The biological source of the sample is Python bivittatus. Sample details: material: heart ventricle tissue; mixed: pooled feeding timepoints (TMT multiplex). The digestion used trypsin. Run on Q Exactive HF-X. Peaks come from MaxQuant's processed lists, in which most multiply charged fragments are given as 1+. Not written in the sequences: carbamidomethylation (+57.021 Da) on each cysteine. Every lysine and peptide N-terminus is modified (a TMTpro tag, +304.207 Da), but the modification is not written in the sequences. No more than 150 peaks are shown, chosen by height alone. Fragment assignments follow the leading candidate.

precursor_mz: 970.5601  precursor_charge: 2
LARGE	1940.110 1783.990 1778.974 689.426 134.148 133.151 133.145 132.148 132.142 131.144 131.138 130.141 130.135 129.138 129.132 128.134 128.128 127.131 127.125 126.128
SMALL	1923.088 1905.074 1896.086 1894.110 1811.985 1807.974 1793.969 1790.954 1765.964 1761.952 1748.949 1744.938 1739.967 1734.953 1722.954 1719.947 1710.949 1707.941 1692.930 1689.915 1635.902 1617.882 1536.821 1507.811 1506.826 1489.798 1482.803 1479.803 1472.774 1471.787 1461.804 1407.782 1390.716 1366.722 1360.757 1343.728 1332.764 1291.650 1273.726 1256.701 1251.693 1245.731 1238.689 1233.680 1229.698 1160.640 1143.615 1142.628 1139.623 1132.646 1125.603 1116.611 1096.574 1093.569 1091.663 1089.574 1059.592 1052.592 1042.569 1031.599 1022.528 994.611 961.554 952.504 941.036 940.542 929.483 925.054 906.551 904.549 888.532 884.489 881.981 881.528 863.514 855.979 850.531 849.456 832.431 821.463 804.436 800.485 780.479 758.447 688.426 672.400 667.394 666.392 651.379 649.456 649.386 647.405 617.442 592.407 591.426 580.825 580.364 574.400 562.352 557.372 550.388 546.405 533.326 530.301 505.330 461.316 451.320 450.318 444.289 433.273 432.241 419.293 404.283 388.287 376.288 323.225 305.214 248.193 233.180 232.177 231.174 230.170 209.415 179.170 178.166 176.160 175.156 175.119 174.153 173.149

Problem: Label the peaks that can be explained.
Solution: [(451.320, "y1"), (580.364, "y2"), (667.394, "y3"), (780.479, "y4"), (881.528, "y5"), (994.611, "y6"), (1091.663, "y7"), (1251.693, "y8"), (1366.722, "y9"), (1479.803, "y10"), (461.316, "b1"), (574.400, "b2"), (689.426, "b3"), (849.456, "b4"), (1059.592, "b6"), (530.301, "b6²⁺"), (1160.640, "b7"), (580.825, "b7²⁺"), (1273.726, "b8"), (1360.757, "b9"), (1489.798, "b10"), (562.352, "y2-H2O"), (649.386, "y3-H2O"), (863.514, "y5-H2O"), (1233.680, "y8-H2O"), (1461.804, "y10-H2O"), (557.372, "b2-NH3"), (672.400, "b3-NH3"), (832.431, "b4-NH3"), (929.483, "b5-NH3"), (1042.569, "b6-NH3"), (1142.628, "b7-H2O"), (1143.615, "b7-NH3"), (1256.701, "b8-NH3"), (1343.728, "b9-NH3"), (1471.787, "b10-H2O"), (546.405, "a2"), (821.463, "a4"), (1031.599, "a6"), (1132.646, "a7"), (1245.731, "a8"), (1332.764, "a9"), (961.554, "precursor-H2O²⁺"), (1940.110, "precursor"), (305.214, "intact tag"), (126.128, "reporter ion"), (127.125, "reporter ion"), (127.131, "reporter ion"), (128.128, "reporter ion"), (128.134, "reporter ion"), (129.132, "reporter ion"), (129.138, "reporter ion"), (130.135, "reporter ion"), (130.141, "reporter ion"), (131.138, "reporter ion"), (131.144, "reporter ion"), (132.142, "reporter ion"), (132.148, "reporter ion"), (133.145, "reporter ion"), (133.151, "reporter ion"), (134.148, "reporter ion")]

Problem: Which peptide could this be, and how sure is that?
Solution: RLDCPLTLSEK
Certainty: 99%

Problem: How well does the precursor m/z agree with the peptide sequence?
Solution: Error in ppm: -0.1 (calculated m/z 970.5602).

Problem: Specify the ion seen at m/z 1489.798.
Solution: The annotation at m/z 1489.798 is b10, which stands for the first 10 residues (RLDCPLTLSE), charge 1+.

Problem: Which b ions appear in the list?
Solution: b1, b2, b3, b4, b6, b7, b8, b9 and b10.